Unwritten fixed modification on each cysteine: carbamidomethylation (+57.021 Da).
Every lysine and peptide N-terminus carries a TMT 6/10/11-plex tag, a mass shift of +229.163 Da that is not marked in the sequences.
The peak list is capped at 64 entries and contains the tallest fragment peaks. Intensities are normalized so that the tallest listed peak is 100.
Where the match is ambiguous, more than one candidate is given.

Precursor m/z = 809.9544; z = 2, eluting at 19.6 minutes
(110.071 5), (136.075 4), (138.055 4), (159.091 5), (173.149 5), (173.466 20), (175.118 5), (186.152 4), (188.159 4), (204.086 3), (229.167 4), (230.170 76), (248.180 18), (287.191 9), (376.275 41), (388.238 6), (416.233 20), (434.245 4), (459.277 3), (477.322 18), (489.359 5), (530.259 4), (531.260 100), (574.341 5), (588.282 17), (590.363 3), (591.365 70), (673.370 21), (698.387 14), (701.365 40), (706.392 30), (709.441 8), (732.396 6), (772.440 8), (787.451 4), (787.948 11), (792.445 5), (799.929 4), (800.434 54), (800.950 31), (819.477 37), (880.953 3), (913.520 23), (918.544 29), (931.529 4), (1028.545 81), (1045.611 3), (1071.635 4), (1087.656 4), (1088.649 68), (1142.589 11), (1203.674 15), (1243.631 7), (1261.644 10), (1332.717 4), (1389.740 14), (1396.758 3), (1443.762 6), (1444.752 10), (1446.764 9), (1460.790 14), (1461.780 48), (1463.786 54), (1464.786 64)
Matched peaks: [(376.28, "y1 +K"), (477.32, "y2 +T"), (591.37, "y3 +N"), (706.39, "y4 +D"), (819.48, "y5 +L"), (918.54, "y6 +V"), (1088.65, "y8 +GL"), (1203.67, "y9 +D"), (1332.72, "y10 +E"), (287.19, "b1 +G"), (416.23, "b2 +E"), (531.26, "b3 +D"), (588.28, "b4 +G"), (701.37, "b5 +L"), (800.43, "b6 +V"), (913.52, "b7 +L"), (1028.55, "b8 +D"), (1142.59, "b9 +N"), (1243.63, "b10 +T"), (574.34, "y3-NH3"), (388.24, "a2"), (673.37, "a5"), (772.44, "a6"), (800.95, "prec-H2O(2+)"), (230.17, "intact tag")]
Leading candidate: GEDGLVLDNTK (near certain, 99%)
Calculated monoisotopic mass: 1617.8979 Da
Share of listed intensity explained: 67%
Source protein: Amidohydrolase-related domain-containing protein (CTHT_0019320, G0S318)
Order not shown by the fragments: none

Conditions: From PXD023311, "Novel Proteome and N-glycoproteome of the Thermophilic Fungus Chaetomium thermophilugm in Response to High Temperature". The biological material was derived from Thermochaetoides thermophila. Conditions of this sample: strain: CGMCC 3.17990; material: mycelium; medium: CCM medium; time: 3 days growth; temperature: 30, 50 and 55 °C mixed in one TMT set; fraction: 6. The proteins had been digested by trypsin. Peptides were fragmented with HCD and the spectra were recorded on Q Exactive Plus.